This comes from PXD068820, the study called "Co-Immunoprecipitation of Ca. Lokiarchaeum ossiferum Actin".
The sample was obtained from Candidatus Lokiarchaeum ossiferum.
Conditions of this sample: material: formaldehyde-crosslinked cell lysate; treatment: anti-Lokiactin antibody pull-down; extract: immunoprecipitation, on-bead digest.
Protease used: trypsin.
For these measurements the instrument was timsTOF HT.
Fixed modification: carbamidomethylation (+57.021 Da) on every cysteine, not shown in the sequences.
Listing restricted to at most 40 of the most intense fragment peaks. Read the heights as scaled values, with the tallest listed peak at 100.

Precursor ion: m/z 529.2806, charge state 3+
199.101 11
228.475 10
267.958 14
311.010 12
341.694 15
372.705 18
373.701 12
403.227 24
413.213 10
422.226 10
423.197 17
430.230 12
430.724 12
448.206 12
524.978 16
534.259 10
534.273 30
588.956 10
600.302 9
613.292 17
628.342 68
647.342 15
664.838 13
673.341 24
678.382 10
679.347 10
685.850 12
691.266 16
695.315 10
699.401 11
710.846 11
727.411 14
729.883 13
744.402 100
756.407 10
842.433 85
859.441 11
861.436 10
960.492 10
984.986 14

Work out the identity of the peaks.
403.227: y3+ +IDR, 534.273: y4+ +M, 744.402: y6+ +PI, 372.705: y6++, 859.441: y7+ +D, 664.838: y11++, 628.342: b5+, 727.411: b6+ +V, 842.433: b7+ +D, 413.213: b7-NH3++

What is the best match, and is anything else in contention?
TRIEQVDPIMIDR (confidence 99%)

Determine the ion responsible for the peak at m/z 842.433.
m/z 842.433 is assigned as b7+, that is, the first 7 residues (TRIEQVD), charge 1+.

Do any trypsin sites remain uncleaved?
missed=1; after R2.